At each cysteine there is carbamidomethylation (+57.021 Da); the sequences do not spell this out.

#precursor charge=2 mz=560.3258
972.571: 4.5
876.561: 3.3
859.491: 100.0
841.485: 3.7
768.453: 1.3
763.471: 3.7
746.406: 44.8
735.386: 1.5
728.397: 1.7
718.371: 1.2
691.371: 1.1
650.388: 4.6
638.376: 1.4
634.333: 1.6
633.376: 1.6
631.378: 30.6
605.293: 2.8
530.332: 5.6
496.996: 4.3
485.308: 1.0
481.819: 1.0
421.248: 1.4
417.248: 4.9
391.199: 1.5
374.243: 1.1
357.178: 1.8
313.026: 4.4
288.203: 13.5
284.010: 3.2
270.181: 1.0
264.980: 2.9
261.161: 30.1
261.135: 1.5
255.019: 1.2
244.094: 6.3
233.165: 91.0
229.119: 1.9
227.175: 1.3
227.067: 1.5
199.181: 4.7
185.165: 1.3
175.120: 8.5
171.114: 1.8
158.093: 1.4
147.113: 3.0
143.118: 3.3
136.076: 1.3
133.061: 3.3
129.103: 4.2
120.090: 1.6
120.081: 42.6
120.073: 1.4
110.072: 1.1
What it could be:
1. FIIDTLELR [0.99]
PTMs: none; Formula: C52H86N12O15; Monoisotopic mass: 1118.6336 Da; Share of listed intensity explained: 83%; Stretches of unproven order: none
Interpreted peaks: 175.120 = y1+; 288.203 = y2+; 417.248 = y3+; 530.332 = y4+; 631.378 = y5+; 746.406 = y6+; 859.491 = y7+; 972.571 = y8+; 261.161 = b2+; 374.243 = b3+; 158.093 = y1-NH3+; 728.397 = y6-H2O+; 841.485 = y7-H2O+; 421.248 = y7-H2O++; 233.165 = a2+; 199.181 = II-CO internal; 227.175 = II internal; 229.119 = ID internal; 120.081 = immonium F

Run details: The origin of the sample is Homo sapiens. The spectra were recorded with HCD fragmentation.